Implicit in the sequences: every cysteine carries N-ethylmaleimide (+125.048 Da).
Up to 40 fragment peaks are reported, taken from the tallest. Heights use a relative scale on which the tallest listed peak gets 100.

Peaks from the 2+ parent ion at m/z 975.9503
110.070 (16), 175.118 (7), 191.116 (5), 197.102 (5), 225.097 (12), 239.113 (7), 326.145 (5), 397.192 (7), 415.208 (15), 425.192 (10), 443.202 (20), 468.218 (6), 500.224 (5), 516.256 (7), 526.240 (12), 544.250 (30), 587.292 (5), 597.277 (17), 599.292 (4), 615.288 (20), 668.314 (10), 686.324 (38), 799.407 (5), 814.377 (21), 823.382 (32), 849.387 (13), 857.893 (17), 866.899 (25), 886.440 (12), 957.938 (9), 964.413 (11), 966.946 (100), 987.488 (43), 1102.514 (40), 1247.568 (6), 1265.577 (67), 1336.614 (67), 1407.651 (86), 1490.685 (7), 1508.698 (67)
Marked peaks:
H immonium: 110.070
y1: 175.118
a2: 191.116
internal-SH-CO: 197.102
internal-SH: 225.097
internal-HT: 239.113
internal-SHT: 326.145
a4: 415.208
b4: 443.202
y3-NH3: 468.218
a5: 516.256
b5-H2O: 526.240
b5: 544.250
a6: 587.292
b6-H2O: 597.277
y4: 599.292
b6: 615.288
b7-H2O: 668.314
b7: 686.324
y6: 799.407
y14-H2O^2: 814.377
y14^2: 823.382
b8: 849.387
y15-H2O^2: 857.893
y15^2: 866.899
y7: 886.440
b9: 964.413
p-H2O^2: 966.946
y8: 987.488
y9: 1102.514
b12-H2O: 1247.568
b12: 1265.577
y11: 1336.614
y12: 1407.651
y13-H2O: 1490.685
y13: 1508.698
Peptide call: AFSHTAAYDTSISNYFR [near certain]
Elemental formula: C88H123N23O28
Mass error: -2.4 ppm
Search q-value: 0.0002
Residues the ladder does not order: A1-F2, N14-F16

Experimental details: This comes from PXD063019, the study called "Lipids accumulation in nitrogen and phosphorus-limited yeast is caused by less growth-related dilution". The study's record names Yarrowia lipolytica and Rhodotorula toruloides. Sample conditions: strain: IFO0880; material: cells; method: label-free data-dependent acquisition, Orbitrap Fusion Lumos. For digestion, trypsin was used. Spectra were acquired by HCD fragmentation.